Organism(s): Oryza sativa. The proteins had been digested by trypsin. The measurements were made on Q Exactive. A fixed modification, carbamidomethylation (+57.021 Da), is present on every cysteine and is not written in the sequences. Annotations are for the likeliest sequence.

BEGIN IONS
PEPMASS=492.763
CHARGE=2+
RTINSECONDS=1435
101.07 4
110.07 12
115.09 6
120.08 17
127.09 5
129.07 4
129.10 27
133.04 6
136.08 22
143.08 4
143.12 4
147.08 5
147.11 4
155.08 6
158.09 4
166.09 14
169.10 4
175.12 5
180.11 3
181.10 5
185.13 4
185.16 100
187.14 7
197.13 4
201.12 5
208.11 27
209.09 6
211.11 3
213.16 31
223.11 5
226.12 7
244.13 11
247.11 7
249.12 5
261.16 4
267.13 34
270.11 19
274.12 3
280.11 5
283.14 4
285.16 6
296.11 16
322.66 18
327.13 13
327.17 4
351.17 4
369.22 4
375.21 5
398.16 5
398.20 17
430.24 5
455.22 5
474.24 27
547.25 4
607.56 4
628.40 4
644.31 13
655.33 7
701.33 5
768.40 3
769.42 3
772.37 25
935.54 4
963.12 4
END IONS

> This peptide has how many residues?
Number of residues: 10.

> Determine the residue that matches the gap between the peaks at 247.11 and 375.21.
A difference of 128.10 is observed; it matches lysine (K), residue mass 128.09.

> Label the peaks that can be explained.
247.11 (y2 +PM), 375.21 (y3 +K), 547.25 (y5 +GD), 644.31 (y6 +P), 322.66 (y6++), 701.33 (y7 +G), 351.17 (y7++), 772.37 (y8 +A), 213.16 (b2 +VI), 185.16 (a2), 226.12 (int(AGP)), 270.11 (int(PGD)), 327.13 (int(GPGD)), 398.20 (int(PGDK))

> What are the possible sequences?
{"VIAGPGDKPM": "99%"}

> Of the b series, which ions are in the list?
b2.

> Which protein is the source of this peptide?
Heat shock cognate 70 kDa protein, putative, expressed (LOC_Os11g47760, Q53NM9), residues 97 to 106 (other genes whose proteins hold it: 1).

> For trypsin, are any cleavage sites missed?
None.